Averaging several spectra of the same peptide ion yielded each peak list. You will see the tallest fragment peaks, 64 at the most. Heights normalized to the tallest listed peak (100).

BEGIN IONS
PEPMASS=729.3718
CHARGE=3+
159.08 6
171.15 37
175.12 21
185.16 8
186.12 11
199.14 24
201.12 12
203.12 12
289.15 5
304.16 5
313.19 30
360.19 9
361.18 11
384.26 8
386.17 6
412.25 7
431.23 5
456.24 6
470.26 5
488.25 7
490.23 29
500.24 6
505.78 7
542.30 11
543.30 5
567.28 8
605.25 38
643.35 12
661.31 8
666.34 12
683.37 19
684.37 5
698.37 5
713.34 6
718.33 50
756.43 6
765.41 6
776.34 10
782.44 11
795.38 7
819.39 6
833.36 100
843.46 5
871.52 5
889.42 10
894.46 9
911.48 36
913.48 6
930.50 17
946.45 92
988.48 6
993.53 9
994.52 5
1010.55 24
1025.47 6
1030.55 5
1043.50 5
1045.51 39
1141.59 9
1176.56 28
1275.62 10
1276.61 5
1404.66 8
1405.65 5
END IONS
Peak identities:
a2	171.15
y1	175.12
b2	199.14
b3	313.19
y2	361.18
a4	384.26
internal NVGD	386.17
b4	412.25
y3	490.23
b6-NH3	567.28
y4	605.25
b7-NH3	666.34
b7	683.37
b7 M+1	684.37
y5	718.33
b8-NH3	765.41
b8	782.44
y6	833.36
b9-NH3	894.46
b9	911.48
y7	946.45
b10-NH3	993.53
b10-NH3 M+1	994.52
b10	1010.55
y8	1045.51
b11	1141.59
y9	1176.56
y10	1275.62
y10 M+1	1276.61
y11	1404.66
y11 M+1	1405.65
Candidate: VVNVGDVVEVMVLDIDEE(+57.02)R
Posterior probability: 60%
Alternative assignments: VVNVGDVVEVMVLDIDE(+57.02)ER - 40%
Too few site-determining ions to place the modification firmly.
Protein match: Small ribosomal subunit protein bS1 (rpsA, P0AG67); Residues: 321-339

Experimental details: The origin of the sample is Escherichia coli. Peptide fragmentation: HCD.